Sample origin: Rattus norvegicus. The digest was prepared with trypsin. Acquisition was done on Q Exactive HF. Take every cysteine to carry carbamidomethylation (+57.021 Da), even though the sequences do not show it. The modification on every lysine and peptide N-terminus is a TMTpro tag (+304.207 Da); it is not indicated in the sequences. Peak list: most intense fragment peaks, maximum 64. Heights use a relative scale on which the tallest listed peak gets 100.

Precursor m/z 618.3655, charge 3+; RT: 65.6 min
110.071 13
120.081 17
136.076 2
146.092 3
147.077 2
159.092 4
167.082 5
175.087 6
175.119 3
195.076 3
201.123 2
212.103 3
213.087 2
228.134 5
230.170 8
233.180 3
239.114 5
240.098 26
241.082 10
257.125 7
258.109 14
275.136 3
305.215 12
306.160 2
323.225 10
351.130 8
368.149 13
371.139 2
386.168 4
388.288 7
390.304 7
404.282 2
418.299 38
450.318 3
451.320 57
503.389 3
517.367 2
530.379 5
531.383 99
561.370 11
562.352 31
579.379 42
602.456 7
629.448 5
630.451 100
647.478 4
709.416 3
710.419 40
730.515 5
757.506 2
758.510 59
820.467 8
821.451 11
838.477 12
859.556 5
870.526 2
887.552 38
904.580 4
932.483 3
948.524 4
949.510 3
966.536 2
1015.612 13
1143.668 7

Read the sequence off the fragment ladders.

The precursor at m/z 618.3655, charge 3+, has a neutral mass of 1852.075 Da.

Starting from water plus a proton (19.018), the y series reads from the C-terminus:
y1 451.320: +432.302 = K(+304.21)
y2 579.379: +128.059 = Q
y3 710.419: +131.040 = M
y4 838.477: +128.058 = Q
y5 966.536: +128.059 = Q
Difference between MH+ and the last y ion: 886.55 = a gap that this step does not resolve

b ladder (N-terminus first), start = proton (1.007):
b1 418.299: +417.292 = L/I with the terminal +304.21
b2 531.383: +113.084 = L/I
b3 630.451: +99.068 = V
b4 758.510: +128.059 = Q
b5 887.552: +129.042 = E
b6 1015.612: +128.060 = Q
b7 1143.668: +128.056 = Q
Taking water and the last b ion from MH+ leaves 691.40 = a gap that this step does not resolve

This spectrum was matched to LLVQEQQMQK, which has a computed mass of 1852.074 Da. Note that the steps do not separate L from I.

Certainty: almost certain, 99%
Peak assignments:
- 451.320: y1
- 579.379: y2
- 710.419: y3
- 838.477: y4
- 966.536: y5
- 418.299: b1
- 531.383: b2
- 630.451: b3
- 758.510: b4
- 887.552: b5
- 1015.612: b6
- 1143.668: b7
- 561.370: y2-H2O
- 562.352: y2-NH3
- 820.467: y4-H2O
- 821.451: y4-NH3
- 949.510: y5-NH3
- 870.526: b5-NH3
- 390.304: a1
- 503.389: a2
- 602.456: a3
- 730.515: a4
- 859.556: a5
- 228.134: internal VQ
- 240.098: internal QE-H2O
- 257.125: internal QQ
- 258.109: internal QE
- 386.168: internal QEQ
- 305.215: whole tag